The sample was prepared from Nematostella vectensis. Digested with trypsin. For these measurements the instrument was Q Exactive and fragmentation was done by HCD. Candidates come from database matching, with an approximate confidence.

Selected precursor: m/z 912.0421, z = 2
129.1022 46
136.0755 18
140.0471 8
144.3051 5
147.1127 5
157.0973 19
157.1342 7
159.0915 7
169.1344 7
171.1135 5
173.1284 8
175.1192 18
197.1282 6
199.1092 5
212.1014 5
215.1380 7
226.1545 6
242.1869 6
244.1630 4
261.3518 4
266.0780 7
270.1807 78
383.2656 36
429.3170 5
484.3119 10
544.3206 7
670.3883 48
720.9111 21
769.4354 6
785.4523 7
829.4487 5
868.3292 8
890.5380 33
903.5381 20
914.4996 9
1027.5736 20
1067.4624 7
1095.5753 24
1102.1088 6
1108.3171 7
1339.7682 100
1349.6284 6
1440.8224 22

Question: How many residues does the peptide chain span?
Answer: Its length is 16 residues.

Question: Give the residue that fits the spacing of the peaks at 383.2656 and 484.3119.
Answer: The gap amounts to 101.0463; the matching residue is threonine (T) at residue mass 101.0477.

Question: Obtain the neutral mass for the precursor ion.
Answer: The expression (m/z − 1.00728) × 2 evaluates to 1822.070 Da.

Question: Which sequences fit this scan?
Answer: (+43.01)-LLLTPSKLEQLAQGLR 90%

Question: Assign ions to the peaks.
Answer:
129.1022	a(1)+
157.0973	b(1)+
171.1135	GL internal
175.1192	y(1)+
197.1282	LT-H2O internal
199.1092	TP internal
215.1380	LT internal
242.1869	a(2)+
270.1807	b(2)+
383.2656	b(3)+
484.3119	b(4)+
544.3206	y(5)+
670.3883	y(12)++
720.9111	y(13)++
914.4996	y(8)+
1339.7682	y(12)+
1440.8224	y(13)+

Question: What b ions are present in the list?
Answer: b1, b2, b3 and b4.

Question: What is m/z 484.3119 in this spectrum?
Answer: m/z 484.3119, ion b(4)+, the first 4 residues (LLLT), charge 1+.